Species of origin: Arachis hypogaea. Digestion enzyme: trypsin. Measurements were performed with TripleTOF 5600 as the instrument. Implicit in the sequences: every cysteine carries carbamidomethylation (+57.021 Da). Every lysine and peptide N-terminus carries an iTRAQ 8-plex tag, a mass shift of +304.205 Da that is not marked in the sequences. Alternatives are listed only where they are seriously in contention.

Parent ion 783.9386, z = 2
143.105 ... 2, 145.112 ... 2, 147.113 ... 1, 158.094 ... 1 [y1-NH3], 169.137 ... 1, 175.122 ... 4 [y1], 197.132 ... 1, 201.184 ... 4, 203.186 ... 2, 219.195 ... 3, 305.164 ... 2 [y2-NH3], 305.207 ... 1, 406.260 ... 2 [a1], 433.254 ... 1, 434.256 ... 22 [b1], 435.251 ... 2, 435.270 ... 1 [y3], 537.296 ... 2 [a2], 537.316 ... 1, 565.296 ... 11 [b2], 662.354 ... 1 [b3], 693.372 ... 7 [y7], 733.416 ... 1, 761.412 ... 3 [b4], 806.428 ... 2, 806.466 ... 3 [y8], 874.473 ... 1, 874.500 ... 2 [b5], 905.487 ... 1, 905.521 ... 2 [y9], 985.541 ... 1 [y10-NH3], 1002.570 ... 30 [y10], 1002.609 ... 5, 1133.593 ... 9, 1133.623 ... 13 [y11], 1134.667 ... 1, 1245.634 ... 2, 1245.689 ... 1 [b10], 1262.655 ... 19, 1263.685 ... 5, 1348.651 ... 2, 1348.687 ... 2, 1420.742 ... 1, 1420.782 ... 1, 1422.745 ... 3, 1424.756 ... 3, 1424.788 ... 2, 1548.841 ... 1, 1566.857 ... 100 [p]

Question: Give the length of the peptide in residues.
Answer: Its length is 12 residues.

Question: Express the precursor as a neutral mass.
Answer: The calculation (m/z − 1.00728) × 2 returns 1565.863 Da.

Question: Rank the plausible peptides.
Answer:
1. EMPVIGGSGLFR - 0.95

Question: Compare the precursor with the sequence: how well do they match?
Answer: Error +5.4 ppm vs. calculated m/z 783.9344.

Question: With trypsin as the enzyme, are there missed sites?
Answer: Zero missed sites.

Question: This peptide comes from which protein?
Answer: Dirigent protein (Ahy_B02g061375, A0A445AKX5), residues 148 to 159; the same sequence is also encoded elsewhere (other genes: 1).

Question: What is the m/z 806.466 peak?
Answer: Ion: y8. m/z: 806.466. Corresponds to the last 8 residues (IGGSGLFR), charge 1+.